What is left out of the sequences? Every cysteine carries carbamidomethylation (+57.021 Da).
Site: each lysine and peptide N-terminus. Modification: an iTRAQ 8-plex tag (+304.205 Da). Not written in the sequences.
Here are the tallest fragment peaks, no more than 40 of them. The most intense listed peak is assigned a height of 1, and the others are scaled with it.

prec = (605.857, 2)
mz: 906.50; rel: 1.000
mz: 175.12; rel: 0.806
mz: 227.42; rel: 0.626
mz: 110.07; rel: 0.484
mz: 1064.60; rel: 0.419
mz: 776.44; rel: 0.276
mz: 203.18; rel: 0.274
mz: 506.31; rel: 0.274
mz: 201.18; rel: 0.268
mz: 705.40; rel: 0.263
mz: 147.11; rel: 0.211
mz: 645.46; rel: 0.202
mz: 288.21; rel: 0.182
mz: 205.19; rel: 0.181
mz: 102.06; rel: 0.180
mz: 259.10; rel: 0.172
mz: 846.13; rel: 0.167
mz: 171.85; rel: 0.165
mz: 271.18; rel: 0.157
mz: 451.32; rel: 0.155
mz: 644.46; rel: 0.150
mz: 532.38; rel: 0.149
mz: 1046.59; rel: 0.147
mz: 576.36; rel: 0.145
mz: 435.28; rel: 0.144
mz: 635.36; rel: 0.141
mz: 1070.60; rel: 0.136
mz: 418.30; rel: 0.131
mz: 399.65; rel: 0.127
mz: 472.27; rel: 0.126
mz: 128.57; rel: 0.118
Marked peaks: 102.06 is imm. E; 175.12 is y1; 271.18 is y2-NH3; 288.21 is y2; 435.28 is y3; 506.31 is y4; 576.36 is b3; 635.36 is y5; 705.40 is b4; 776.44 is b5
Peptide: SALEAFLR
Conf.: confident, 98%
Monoisotopic mass: 1209.7024 Da
Intensity explained: 32%
Backbone bonds with an ion: 5 of 7
Observed mass: 1209.699 Da

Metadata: Species: Capra hircus. Sample details: strain: Anhui white goat; material: ovary; itraq mix: prepubertal and pubertal ovaries. The peptides come from proteins digested with trypsin. Measurements were performed with Q Exactive HF as the instrument.